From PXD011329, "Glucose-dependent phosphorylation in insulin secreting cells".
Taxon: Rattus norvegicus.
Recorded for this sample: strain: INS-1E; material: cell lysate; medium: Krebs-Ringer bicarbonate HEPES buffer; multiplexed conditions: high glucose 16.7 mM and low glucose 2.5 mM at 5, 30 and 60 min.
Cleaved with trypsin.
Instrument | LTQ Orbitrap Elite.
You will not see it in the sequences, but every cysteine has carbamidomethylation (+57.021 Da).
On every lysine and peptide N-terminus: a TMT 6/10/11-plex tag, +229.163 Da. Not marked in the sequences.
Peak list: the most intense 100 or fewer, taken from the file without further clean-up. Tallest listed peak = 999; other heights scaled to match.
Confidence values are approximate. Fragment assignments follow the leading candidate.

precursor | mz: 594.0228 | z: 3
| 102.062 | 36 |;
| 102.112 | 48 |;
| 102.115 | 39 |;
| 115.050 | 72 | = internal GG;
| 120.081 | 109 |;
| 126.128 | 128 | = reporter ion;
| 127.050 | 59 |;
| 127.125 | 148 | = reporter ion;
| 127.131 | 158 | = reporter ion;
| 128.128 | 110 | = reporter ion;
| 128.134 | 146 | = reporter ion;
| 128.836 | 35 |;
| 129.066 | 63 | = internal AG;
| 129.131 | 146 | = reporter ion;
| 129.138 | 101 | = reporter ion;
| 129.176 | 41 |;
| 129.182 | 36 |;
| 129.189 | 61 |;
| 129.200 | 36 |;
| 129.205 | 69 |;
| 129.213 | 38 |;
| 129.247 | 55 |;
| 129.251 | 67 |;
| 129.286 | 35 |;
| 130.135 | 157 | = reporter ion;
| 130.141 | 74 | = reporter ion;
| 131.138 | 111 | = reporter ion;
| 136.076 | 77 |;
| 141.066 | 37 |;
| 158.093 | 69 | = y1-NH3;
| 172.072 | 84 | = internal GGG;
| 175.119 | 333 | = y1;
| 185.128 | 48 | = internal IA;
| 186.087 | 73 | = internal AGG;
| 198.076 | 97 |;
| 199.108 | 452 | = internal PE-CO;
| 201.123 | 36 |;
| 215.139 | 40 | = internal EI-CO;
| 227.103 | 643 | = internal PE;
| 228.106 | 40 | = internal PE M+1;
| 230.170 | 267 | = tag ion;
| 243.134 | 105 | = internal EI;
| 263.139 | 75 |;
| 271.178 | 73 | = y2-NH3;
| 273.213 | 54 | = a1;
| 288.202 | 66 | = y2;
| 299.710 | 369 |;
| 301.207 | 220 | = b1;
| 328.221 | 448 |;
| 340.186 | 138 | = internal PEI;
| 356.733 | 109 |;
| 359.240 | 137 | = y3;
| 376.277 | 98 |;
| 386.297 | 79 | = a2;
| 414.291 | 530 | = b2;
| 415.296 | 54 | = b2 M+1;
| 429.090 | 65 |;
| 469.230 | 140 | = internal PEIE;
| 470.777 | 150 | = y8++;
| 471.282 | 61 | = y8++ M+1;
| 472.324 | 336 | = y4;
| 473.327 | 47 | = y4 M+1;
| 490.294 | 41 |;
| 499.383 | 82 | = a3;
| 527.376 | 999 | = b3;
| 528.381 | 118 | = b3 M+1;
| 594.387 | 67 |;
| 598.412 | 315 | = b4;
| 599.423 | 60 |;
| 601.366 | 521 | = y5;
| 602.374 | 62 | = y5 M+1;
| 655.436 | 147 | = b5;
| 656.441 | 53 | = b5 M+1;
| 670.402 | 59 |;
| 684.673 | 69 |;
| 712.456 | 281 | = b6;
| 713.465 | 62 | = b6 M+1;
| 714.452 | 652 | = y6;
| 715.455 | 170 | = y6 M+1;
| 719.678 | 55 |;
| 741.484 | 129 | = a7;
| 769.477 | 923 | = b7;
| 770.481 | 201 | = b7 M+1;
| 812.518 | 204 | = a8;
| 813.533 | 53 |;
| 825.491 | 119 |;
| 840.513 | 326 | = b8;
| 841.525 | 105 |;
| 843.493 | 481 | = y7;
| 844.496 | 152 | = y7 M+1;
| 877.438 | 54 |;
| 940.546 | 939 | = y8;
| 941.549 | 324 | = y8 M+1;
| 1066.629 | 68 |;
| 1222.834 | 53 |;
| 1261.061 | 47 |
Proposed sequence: ALIAGGGAPEIELALR
Probability correct: 99%
Chemical formula: C77[13C]4H139N20[15N]O23
Explained intensity: 81%
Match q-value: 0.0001
Measured neutral mass: 1779.047 Da
Order not shown by the fragments: none